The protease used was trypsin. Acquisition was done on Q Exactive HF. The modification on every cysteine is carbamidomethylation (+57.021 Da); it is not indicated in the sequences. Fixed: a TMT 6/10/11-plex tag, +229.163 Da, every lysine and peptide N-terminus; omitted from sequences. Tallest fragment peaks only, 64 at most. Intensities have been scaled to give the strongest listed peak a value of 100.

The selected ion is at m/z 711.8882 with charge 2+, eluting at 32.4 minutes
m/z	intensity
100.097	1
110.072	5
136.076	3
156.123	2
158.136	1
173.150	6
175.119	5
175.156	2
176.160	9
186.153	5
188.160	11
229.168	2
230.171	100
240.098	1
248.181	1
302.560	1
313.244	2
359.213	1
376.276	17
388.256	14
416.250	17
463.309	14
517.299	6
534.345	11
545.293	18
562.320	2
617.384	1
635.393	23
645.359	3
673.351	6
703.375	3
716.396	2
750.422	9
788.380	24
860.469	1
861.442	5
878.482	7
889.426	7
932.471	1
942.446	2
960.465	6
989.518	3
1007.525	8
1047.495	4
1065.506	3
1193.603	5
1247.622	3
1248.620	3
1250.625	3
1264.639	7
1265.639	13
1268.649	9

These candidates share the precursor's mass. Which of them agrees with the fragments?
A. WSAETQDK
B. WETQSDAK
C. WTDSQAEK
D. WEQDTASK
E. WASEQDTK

Answer: D

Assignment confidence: secure, 99%
Peak assignments:
  230.171 cleaved tag
  376.276 y1
  388.256 a1
  416.250 b1
  463.309 y2
  517.299 a2
  534.345 y3
  545.293 b2
  617.384 y4-H2O
  635.393 y4
  645.359 a3
  673.351 b3
  703.375 precursor-NH3 2+
  750.422 y5
  788.380 b4
  860.469 y6-H2O
  878.482 y6
  889.426 b5
  932.471 a6
  942.446 b6-H2O
  960.465 b6
  989.518 y7-H2O
  1007.525 y7
  1047.495 b7